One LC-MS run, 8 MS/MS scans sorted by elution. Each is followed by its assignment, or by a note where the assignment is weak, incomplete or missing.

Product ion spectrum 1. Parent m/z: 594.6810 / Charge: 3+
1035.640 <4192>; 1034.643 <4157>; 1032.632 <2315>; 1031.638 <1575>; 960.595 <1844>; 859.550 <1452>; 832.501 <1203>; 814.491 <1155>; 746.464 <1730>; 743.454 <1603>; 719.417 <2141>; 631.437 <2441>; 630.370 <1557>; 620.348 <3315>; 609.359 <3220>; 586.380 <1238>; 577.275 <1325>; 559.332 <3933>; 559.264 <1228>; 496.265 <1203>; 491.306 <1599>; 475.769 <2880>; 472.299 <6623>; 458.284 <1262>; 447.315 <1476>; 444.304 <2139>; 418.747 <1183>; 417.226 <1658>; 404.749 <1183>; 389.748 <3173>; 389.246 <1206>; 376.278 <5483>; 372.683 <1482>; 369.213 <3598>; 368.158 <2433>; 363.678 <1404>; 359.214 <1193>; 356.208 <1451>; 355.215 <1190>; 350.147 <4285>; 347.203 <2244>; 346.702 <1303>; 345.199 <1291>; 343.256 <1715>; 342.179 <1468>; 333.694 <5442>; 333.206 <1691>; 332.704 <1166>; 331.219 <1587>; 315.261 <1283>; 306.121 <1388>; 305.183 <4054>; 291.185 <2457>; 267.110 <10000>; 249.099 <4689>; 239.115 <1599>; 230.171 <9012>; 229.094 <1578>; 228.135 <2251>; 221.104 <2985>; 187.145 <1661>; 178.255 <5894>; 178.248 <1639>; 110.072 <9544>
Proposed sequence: [+229.1629]-Q[+0.9840]LHGAVNLVEDK[+229.1629] (prob. 99%)
Interpreted peaks: 110.072 = H immonium, 230.171 = whole tag, 472.299 = b2, 376.278 = y1, 333.694 = b4²⁺, 305.183 = b3²⁺, 369.213 = b5²⁺, 620.348 = y3, 609.359 = b3, 475.769 = b7²⁺, 228.135 = internal GAV, 719.417 = y4, 444.304 = a2, 491.306 = y2, 331.219 = a1, 342.179 = internal GAVN, 832.501 = y5, 359.214 = b1, 418.747 = b6²⁺, 814.491 = y5-H2O

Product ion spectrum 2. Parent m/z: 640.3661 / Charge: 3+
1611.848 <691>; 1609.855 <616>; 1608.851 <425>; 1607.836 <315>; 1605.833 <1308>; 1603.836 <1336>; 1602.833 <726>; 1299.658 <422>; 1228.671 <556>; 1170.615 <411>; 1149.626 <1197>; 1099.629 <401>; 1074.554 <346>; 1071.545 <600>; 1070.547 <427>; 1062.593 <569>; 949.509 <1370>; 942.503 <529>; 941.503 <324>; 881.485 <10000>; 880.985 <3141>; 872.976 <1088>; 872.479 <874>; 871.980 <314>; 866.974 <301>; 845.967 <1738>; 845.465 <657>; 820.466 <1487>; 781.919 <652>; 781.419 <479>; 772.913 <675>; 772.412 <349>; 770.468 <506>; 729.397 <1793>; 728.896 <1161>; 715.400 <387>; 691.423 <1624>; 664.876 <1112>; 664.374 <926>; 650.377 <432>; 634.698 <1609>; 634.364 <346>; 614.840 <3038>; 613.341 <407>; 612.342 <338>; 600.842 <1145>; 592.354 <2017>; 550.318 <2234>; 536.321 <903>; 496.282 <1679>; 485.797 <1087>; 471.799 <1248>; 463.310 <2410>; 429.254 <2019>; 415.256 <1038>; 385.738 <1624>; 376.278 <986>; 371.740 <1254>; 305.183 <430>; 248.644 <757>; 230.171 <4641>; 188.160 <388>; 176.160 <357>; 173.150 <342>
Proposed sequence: [+229.1629]-GLRNGSEREVQ[+0.9840]SK[+229.1629] (prob. 50%); else other (prob. 50%)
Interpreted peaks: 230.171 = whole tag, 614.840 = b9²⁺, 463.310 = y2, 550.318 = b8²⁺, 592.354 = y3, 729.397 = b11²⁺ 13C, 691.423 = y4, 634.698 = p-NH3³⁺, 820.466 = y5, 728.896 = b11²⁺, 664.876 = b10²⁺ 13C, 376.278 = y1, 664.374 = b10²⁺, 1228.671 = b9, 1099.629 = b8, 772.412 = b12²⁺, 634.364 = p-H2O³⁺

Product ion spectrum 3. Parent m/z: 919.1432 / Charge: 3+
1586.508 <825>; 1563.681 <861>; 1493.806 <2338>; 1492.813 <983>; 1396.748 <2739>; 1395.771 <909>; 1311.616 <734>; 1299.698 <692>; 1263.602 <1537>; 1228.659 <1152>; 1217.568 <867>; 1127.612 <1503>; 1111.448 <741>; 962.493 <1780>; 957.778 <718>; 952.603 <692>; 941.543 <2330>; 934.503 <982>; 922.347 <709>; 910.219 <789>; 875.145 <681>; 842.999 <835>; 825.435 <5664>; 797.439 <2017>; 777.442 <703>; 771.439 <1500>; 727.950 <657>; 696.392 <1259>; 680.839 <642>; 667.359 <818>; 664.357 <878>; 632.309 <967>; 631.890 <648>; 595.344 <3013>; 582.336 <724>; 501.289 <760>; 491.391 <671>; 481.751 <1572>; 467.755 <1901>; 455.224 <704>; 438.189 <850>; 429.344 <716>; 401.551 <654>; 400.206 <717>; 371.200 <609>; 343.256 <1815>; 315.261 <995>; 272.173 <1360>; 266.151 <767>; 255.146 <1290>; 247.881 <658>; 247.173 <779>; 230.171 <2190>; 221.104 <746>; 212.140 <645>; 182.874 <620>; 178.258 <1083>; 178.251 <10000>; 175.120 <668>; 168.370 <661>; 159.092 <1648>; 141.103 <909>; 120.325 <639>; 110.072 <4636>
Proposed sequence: [+229.1629]-IHDTEHWNPPATGQ[+0.9840]GIGLTEVPR (prob. 95%)
Interpreted peaks: 825.435 = b5, 110.072 = H immonium, 595.344 = b3, 1396.748 = y14, 1493.806 = y15, 941.543 = y9, 230.171 = whole tag, 797.439 = a5, 343.256 = b1, 962.493 = b6, 159.092 = W immonium, 481.751 = b6²⁺, 1127.612 = y11, 771.439 = y7, 272.173 = y2, 255.146 = y2-NH3, 696.392 = b4, 1228.659 = y12, 315.261 = a1, 934.503 = a6, 438.189 = internal HWN, 266.151 = internal PPA, 1299.698 = y13, 175.120 = y1

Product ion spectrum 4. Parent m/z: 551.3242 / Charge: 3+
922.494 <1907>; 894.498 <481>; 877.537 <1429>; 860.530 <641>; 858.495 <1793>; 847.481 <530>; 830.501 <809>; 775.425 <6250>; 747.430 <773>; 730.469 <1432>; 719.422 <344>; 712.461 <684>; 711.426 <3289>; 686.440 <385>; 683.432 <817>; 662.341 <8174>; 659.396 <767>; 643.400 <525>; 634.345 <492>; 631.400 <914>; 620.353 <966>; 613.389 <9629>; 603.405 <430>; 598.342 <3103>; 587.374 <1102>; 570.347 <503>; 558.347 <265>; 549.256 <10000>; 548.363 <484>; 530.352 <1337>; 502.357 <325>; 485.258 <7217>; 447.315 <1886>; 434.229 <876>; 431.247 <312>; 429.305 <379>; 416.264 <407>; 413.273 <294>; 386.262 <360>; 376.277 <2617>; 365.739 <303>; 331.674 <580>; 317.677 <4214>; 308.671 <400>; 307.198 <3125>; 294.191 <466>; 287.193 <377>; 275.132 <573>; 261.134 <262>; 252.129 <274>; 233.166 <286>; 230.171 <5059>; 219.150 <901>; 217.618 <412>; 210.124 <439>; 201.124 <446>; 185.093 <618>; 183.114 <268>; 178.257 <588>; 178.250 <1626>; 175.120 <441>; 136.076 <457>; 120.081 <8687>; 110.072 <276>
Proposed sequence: [+229.1629]-GM[+15.9949]DIIFVT[-18.0106]TAK[+229.1629] (prob. 50%); else [+229.1629]-GM[+15.9949]DIIFVTT[-18.0106]AK[+229.1629] (prob. 35%)
Positional isomers that this scan does not fully resolve.
Interpreted peaks under the best match: 549.256 = b3, 613.389 = y4-H2O, 120.081 = F immonium, 662.341 = b4, 485.258 = b3-CH4SO, 775.425 = b5, 230.171 = whole tag, 711.426 = b5-CH4SO, 307.198 = y4-H2O²⁺, 598.342 = b4-CH4SO, 376.277 = y1, 922.494 = b6, 447.315 = y2, 858.495 = b6-CH4SO, 730.469 = y5, 877.537 = y6, 530.352 = y3-H2O, 631.400 = y4, 434.229 = b2, 747.430 = a5, 712.461 = y5-H2O, 185.093 = internal T[-18.0106]T, 634.345 = a4, 548.363 = y3, 894.498 = a6, 429.305 = y2-H2O, 287.193 = b1, 365.739 = y5²⁺, 183.114 = internal VT[-18.0106]

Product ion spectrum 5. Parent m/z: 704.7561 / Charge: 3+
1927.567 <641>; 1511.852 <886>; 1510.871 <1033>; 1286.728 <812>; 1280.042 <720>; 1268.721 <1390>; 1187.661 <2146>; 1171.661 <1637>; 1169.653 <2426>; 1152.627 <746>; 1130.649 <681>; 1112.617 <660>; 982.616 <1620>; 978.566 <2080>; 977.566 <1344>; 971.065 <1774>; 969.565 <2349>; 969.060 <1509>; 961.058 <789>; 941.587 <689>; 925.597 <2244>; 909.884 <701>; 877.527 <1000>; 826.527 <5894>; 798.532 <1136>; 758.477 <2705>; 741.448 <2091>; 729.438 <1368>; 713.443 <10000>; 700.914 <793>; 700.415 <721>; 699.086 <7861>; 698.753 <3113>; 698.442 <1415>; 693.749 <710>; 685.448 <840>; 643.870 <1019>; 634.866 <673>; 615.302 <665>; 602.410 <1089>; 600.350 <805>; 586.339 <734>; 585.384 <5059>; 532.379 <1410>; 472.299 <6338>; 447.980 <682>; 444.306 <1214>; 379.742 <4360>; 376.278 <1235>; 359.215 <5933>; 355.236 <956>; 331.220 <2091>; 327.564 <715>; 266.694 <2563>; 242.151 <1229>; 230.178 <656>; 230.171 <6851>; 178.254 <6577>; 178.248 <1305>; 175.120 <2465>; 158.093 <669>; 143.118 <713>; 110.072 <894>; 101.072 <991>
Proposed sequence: no peptide assigned

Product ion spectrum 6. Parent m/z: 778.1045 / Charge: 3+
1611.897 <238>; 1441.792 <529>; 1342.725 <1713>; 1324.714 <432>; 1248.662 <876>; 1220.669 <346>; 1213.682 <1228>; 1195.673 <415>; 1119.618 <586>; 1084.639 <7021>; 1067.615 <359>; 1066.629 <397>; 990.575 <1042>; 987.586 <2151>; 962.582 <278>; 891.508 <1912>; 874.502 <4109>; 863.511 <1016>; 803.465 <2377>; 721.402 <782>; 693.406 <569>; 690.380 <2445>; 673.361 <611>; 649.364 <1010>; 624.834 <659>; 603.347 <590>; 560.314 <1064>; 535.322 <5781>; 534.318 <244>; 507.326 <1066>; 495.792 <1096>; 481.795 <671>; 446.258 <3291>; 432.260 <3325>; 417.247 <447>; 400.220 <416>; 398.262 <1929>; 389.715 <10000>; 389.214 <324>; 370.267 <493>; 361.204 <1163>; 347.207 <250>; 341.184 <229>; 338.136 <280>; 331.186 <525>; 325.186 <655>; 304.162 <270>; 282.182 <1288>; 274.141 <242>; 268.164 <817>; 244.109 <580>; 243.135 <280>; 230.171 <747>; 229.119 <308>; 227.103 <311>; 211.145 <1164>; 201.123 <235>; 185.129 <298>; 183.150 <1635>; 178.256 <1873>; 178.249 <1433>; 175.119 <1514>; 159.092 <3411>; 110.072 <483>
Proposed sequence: [+229.1629]-PAHWGLVEEPLALSSVLER (prob. 99%)
Interpreted peaks: 389.715 = b5²⁺, 1084.639 = y10, 535.322 = b3, 874.502 = y8, 159.092 = W immonium, 446.258 = b6²⁺, 690.380 = y6, 803.465 = y7, 987.586 = y9, 398.262 = b2, 891.508 = b6, 1342.725 = y12, 183.150 = internal PL-CO, 175.119 = y1, 282.182 = internal PLA, 1213.682 = y11, 211.145 = internal PL, 361.204 = b4²⁺, 495.792 = b7²⁺, 507.326 = a3, 560.314 = b8²⁺, 990.575 = b7, 863.511 = a6, 1248.662 = b9, 268.164 = b3²⁺, 721.402 = b4, 230.171 = whole tag, 624.834 = b9²⁺, 673.361 = b10²⁺, 603.347 = y5, 1119.618 = b8, 244.109 = internal WG, 693.406 = a4, 1441.792 = y13, 370.267 = a2, 110.072 = H immonium, 417.247 = y3, 1324.714 = y12-H2O, 400.220 = y3-NH3, 1195.673 = y11-H2O, 1066.629 = y10-H2O, 1067.615 = y10-NH3, 1220.669 = a9, 227.103 = internal EP, 229.119 = internal VE, 185.129 = internal LA, 243.135 = internal LE, 962.582 = a7, 304.162 = y2, 274.141 = internal SSV, 1611.897 = y15, 201.123 = internal LS

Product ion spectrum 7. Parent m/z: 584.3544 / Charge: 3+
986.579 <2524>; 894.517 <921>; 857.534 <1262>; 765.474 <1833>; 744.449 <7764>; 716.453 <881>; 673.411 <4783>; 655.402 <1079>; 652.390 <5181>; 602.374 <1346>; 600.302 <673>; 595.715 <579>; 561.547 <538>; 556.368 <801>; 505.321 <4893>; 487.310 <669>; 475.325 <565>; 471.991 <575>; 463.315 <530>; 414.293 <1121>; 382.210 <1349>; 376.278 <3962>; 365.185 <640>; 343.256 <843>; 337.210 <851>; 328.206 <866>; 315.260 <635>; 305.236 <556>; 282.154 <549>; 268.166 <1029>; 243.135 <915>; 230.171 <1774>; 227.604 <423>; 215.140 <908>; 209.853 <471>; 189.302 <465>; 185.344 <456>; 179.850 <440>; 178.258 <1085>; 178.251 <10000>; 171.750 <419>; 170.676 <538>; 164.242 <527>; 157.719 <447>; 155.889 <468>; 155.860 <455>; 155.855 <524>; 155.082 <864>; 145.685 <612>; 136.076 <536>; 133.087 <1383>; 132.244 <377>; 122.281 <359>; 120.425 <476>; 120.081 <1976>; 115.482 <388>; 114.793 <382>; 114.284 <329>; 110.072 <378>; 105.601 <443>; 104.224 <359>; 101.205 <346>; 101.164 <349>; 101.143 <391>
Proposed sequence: [+229.1629]-IATSAALELFQ[+0.9840]K[+229.1629] (prob. 99%)
Interpreted peaks: 744.449 = b6, 652.390 = y3, 505.321 = y2, 673.411 = b5, 376.278 = y1, 986.579 = b8, 120.081 = F immonium, 765.474 = y4, 230.171 = whole tag, 602.374 = b4, 857.534 = b7, 414.293 = b2, 655.402 = b5-H2O, 894.517 = y5, 243.135 = internal LE, 215.140 = internal LE-CO, 716.453 = a6, 343.256 = b1, 487.310 = y2-H2O, 315.260 = a1

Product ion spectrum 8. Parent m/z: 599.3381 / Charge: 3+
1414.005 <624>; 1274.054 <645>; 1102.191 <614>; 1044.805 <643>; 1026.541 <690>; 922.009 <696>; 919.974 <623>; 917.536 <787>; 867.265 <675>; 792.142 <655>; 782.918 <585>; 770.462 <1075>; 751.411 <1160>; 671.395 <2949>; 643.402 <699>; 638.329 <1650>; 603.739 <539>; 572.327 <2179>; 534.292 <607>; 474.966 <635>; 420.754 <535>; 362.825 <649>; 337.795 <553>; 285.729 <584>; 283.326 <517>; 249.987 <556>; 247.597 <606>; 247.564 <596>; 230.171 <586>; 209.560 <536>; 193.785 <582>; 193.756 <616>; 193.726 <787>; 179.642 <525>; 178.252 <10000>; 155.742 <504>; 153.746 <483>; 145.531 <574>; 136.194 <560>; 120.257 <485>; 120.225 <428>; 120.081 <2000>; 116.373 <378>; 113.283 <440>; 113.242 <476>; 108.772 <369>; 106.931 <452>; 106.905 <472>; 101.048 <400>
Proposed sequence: [+229.1629]-LDNVVFQLGFATSR (prob. 90%)
Interpreted peaks: 671.395 = b4, 572.327 = b3, 120.081 = F immonium, 638.329 = y6, 751.411 = y7, 770.462 = b5, 917.536 = b6, 643.402 = a4, 1026.541 = y9, 230.171 = whole tag

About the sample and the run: Sample from Desulfitobacterium hafniense DCB-2. Sample conditions: strain: DCB-2; material: cells; extract: OFF-Gel peptide fraction; fraction: 03. The proteins underwent trypsin digestion. Measured on Orbitrap Fusion Lumos (HCD).